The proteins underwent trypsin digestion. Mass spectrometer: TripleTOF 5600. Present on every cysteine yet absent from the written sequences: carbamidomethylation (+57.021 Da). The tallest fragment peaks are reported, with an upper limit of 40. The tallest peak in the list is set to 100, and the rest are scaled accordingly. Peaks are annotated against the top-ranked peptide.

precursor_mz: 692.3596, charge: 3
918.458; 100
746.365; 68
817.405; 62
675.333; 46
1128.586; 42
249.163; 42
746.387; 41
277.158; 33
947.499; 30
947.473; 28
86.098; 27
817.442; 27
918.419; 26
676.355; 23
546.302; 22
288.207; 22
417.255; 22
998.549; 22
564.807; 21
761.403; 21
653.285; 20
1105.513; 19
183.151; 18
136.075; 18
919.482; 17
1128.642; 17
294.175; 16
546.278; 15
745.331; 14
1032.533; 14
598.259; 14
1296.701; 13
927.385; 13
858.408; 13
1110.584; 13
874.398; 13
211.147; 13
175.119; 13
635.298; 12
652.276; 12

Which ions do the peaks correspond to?
ion	m/z
y1	175.119
y2	288.207
y4	546.278
y5	675.333
y6	746.365
y7	817.405
y8	918.458
y10	1128.586
y10^2	564.807
y12	1296.701
b2	277.158
b9	947.473
y10-H2O	1110.584
y18-H2O^2	947.499
a2	249.163
Imm-L/I	86.098
Imm-Y	136.075

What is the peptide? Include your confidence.
YLLSQSSPAPLTAAEEELR, probability 99%

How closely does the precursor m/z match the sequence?
Error -0.6 ppm vs. calculated m/z 692.3600.